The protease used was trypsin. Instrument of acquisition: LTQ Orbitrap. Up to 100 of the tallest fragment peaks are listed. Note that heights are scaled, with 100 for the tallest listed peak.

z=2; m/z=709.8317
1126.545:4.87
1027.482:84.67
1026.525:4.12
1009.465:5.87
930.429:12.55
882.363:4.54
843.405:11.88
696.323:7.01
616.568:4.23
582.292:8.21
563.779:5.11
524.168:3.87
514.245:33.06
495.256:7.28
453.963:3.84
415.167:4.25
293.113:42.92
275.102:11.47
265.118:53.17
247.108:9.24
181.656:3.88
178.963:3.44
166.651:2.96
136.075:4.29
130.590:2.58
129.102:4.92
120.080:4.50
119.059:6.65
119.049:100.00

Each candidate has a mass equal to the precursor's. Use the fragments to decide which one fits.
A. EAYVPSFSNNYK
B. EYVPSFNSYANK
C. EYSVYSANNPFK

EYVPSFNSYANK, listed as B. Matched b and y ions stand at 0 for A, 9 for B and 3 for C.

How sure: 99%
Labelled peaks: 495.256 y4+ | 582.292 y5+ | 843.405 y7+ | 930.429 y8+ | 1027.482 y9+ | 514.245 y9++ | 1126.545 y10+ | 563.779 y10++ | 293.113 b2+ | 129.102 y1-H2O+ | 1009.465 y9-H2O+ | 275.102 b2-H2O+ | 265.118 a2+ | 120.080 Imm-F | 136.075 Imm-Y